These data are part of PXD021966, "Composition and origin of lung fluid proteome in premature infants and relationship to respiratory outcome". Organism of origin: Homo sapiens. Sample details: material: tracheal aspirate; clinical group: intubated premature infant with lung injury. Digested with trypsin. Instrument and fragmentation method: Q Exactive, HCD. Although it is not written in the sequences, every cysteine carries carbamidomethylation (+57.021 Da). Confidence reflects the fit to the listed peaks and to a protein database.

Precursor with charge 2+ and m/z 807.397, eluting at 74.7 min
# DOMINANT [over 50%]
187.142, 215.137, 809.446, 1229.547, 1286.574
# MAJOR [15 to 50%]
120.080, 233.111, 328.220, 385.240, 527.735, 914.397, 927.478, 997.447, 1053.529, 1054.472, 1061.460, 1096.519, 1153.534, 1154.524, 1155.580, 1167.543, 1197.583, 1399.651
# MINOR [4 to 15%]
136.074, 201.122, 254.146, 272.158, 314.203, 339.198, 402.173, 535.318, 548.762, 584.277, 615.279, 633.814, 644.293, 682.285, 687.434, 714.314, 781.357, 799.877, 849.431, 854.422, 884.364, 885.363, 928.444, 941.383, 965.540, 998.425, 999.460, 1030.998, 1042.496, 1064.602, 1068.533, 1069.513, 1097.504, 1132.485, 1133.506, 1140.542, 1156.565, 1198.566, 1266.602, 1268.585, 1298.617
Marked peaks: 233.111 -> y2+ +VD, 714.314 -> y6+, 914.397 -> y8+ +AE, 1061.460 -> y9+ +F, 1132.485 -> y10+ +A, 1229.547 -> y11+ +P, 615.279 -> y11++, 1286.574 -> y12+ +G, 1399.651 -> y13+ +L, 215.137 -> b2+ +TL, 328.220 -> b3+ +L, 385.240 -> b4+ +G, 1268.585 -> b12+, 535.318 -> b6-H2O+, 1042.496 -> b10-H2O+, 187.142 -> a2+, 339.198 -> int. LGPA, 120.080 -> Imm-F
Candidate sequences:
1. TLLGPAFAECHALVD | firm
Molecular formula: C72H112N18O22S | Share of listed intensity explained: 48% | Bond coverage: 9 of 14 | Measured neutral mass: 1612.779 Da | Specificity: one end was not made by the enzyme